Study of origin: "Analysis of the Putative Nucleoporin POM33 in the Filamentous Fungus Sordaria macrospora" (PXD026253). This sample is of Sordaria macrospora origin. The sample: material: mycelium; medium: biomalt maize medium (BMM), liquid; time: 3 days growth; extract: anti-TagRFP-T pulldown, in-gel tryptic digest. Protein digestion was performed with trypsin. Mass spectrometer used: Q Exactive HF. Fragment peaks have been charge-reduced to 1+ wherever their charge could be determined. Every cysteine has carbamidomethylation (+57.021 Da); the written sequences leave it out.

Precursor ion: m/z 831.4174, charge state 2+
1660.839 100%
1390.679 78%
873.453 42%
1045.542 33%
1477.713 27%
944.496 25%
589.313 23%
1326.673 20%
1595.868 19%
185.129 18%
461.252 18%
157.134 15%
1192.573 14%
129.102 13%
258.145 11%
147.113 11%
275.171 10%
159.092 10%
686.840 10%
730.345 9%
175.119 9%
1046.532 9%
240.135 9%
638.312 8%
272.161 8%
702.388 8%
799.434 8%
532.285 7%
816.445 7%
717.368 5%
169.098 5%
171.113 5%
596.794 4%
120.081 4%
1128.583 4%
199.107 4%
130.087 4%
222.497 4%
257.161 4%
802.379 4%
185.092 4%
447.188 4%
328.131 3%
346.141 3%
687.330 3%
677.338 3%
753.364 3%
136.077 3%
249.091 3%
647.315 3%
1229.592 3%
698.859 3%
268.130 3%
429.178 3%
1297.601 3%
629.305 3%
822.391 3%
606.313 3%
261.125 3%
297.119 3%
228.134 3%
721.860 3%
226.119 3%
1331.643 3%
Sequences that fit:
  ALSPTM[Oxidation]TAGNIGAWQK - very high
Mass error: -2.4 ppm | Matched intensity: 67% | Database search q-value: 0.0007 | Protein's organism: Sordaria macrospora | Measured neutral mass: 1660.820 Da | Specificity: one end was not made by the enzyme
Peak identities:
147.113	y(1)
275.171	y(2)
461.252	y(3)
532.285	y(4)
589.313	y(5)
702.388	y(6)
816.445	y(7)
873.453	y(8)
944.496	y(9)
1045.542	y(10)
1192.573	y(11)
596.794	y(11) 2+
647.315	y(12) 2+
1390.679	y(13)
1477.713	y(14)
185.129	b(2)
272.161	b(3)
129.102	y(1)-H2O
130.087	y(1)-NH3
257.161	y(2)-H2O
258.145	y(2)-NH3
1128.583	y(11)-CH4SO
638.312	y(12)-H2O 2+
1326.673	y(13)-CH4SO
686.840	y(13)-H2O 2+
687.330	y(13)-NH3 2+
157.134	a(2)
171.113	int(IG)
185.092	int(SP)
199.107	int(PT)
228.134	int(NI)
249.091	int(TM[Oxidation])
328.131	int(PTM[Oxidation]-H2O)
346.141	int(PTM[Oxidation])
447.188	int(PTM[Oxidation]T)
159.092	immonium W